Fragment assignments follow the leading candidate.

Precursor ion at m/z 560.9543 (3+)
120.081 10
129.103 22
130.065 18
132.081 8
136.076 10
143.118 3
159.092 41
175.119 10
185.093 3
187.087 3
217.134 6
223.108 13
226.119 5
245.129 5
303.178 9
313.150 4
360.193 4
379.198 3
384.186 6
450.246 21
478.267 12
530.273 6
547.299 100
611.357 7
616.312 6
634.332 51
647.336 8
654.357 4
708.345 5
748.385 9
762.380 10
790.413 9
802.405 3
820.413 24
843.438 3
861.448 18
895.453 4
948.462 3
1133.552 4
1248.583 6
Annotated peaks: 175.119 (y1 +R) | 303.178 (y3 +AG) | 450.246 (y4 +F) | 547.299 (y5 +P) | 634.332 (y6 +S) | 820.413 (y7 +W) | 948.462 (y9 +GA) | 379.198 (b3 +SYK) | 478.267 (b4 +V) | 790.413 (b8) | 861.448 (b9 +A) | 616.312 (b12++ +WSP) | 530.273 (y5-NH3) | 802.405 (y7-H2O) | 843.438 (b9-H2O) | 223.108 (a2) | 185.093 (internal-PS) | 217.134 (internal-PF-CO) | 245.129 (internal-PF) | 313.150 (internal-PSAG) | 384.186 (internal-PSAGA) | 120.081 (imm. F) | 136.076 (imm. Y) | 159.092 (imm. W)
Best hit: SYKVPSAGAWSPFAGR (confidence 0.99)
Mods: none; Chemical formula: C78H113N21O21; Calculated mass: 1679.8420 Da; Error: -0.5 ppm; Intensity explained: 76%; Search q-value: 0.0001; Order taken from the database: S1-K3, P5-A7, A14-G15

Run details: Species of origin: Verticillium dahliae JR2. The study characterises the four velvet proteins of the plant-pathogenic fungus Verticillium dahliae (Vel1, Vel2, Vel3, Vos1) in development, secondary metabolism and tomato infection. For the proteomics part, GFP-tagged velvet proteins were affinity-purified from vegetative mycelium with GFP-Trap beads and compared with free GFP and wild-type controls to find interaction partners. Conditions of this sample: strain: JR2; material: mycelium; medium: potato dextrose medium; time: 72 h growth; extract: GFP-Trap affinity pull-down. Peptides were produced with trypsin as the protease. MS used: Q Exactive HF. Note that fragments of known charge are reported as if singly charged.